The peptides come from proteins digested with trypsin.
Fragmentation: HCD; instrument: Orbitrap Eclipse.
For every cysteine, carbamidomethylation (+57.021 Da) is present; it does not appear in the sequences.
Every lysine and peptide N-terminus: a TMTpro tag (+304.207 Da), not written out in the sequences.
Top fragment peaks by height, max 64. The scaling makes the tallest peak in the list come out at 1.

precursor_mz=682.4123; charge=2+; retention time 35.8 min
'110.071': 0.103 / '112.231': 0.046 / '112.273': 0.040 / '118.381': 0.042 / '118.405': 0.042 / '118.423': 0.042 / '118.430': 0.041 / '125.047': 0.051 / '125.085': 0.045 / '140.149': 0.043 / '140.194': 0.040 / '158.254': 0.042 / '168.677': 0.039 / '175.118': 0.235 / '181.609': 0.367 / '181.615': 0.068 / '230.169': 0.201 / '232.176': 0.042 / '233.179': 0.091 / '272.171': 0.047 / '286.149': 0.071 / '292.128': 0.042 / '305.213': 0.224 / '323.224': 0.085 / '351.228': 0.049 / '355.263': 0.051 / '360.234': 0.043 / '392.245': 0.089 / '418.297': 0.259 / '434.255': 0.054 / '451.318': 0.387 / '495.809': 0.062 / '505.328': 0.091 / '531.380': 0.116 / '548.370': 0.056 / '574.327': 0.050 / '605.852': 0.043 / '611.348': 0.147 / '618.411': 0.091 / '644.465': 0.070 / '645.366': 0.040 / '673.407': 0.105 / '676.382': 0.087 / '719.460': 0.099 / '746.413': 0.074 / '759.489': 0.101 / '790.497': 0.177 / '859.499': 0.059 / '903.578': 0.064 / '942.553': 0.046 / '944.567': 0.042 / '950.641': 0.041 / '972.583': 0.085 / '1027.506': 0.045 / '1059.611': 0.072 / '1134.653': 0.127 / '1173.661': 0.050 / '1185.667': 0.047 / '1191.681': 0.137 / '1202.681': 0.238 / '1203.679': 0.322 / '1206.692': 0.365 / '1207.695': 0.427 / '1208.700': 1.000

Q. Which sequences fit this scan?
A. SLLTAISAQR
Estimated confidence: 99%

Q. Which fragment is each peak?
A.
175.118,y(1)
305.213,cleaved tag
790.497,b(5)
673.407,precursor-H2O 2+
719.460,b(4)
618.411,b(3)
505.328,b(2)
392.245,b(1)
972.583,y(9)
746.413,y(7)
286.149,y(2)-NH3
903.578,b(6)
859.499,y(8)
574.327,y(5)
645.366,y(6)

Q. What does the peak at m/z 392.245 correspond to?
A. m/z 392.245 is assigned as b(1), that is, the first residue (S), charge 1+.

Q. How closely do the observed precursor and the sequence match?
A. The calculated m/z comes out at 682.4151, for an error of -4.0 ppm.

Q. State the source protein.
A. Cadherin EGF LAG seven-pass G-type receptor 2 (CELSR2, Q9HCU4), residues 1214 to 1223.